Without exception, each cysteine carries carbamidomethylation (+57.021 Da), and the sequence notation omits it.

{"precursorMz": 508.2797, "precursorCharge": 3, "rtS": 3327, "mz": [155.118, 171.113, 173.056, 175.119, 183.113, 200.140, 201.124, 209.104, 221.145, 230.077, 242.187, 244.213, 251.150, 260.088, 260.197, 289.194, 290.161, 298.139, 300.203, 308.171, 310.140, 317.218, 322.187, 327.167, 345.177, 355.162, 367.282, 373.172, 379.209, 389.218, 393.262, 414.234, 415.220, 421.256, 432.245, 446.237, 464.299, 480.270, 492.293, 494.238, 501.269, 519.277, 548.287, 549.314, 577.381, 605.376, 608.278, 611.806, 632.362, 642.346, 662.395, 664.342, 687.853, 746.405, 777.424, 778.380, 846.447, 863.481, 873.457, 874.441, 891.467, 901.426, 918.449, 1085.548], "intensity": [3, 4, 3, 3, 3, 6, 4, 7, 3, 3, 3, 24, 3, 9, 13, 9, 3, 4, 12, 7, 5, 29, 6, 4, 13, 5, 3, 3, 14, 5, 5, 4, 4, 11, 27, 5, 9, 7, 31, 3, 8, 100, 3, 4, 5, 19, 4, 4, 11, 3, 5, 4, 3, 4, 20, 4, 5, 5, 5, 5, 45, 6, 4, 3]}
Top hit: LGIHAIGDNISN(deam)GLK
Conf.: 98%
Could also be: nothing close
PTMs: deamidation on N12; Calculated mass: 1521.8151 Da; Precursor error: +1.4 ppm; Cleavages seen: 11 of 14; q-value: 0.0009; Neutral mass: 1521.817 Da; Order taken from the database: L1-G2, I3-H4, L14-K15
Assignments:
m/z 519.277: y5
m/z 891.467: b9
m/z 492.293: b5
m/z 317.218: y3
m/z 432.245: y4
m/z 777.424: b8
m/z 605.376: b6
m/z 379.209: int(GIHA)
m/z 260.197: y2
m/z 632.362: y6
m/z 421.256: b4
m/z 464.299: a5
m/z 260.088: int(SN(deam)G)
m/z 501.269: y5-H2O
m/z 209.104: int(HA)
m/z 308.171: y6-NH3 2+
m/z 322.187: int(IHA)
m/z 901.426: y9-NH3
m/z 393.262: a4
m/z 446.237: b9 2+
m/z 389.218: b8 2+
m/z 662.395: b7
m/z 874.441: b9-NH3
m/z 873.457: b9-H2O
m/z 577.381: a6
m/z 746.405: y7
m/z 414.234: y4-H2O
m/z 171.113: b2
m/z 611.806: y12-NH3 2+
m/z 918.449: y9
m/z 415.220: y4-NH3
m/z 201.124: int(IS)
m/z 242.187: y2-H2O
m/z 173.056: int(GD)
m/z 251.150: int(IH)
m/z 1085.548: y11-NH3
m/z 373.172: int(ISN(deam)G)
m/z 183.113: int(IS-H2O)
m/z 230.077: int(DN)

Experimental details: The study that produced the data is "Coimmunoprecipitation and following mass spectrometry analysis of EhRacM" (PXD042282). The material is from Entamoeba histolytica HM-1:IMSS. Experimental condition: strain: HM-1:IMSS; material: trophozoites; genotype: empty vector (pEhEx-HA mock); treatment: DSP crosslinking; medium: BIS medium; extract: anti-HA co-immunoprecipitation eluate. The proteins were cleaved with trypsin. The spectra were recorded on Orbitrap Fusion Lumos.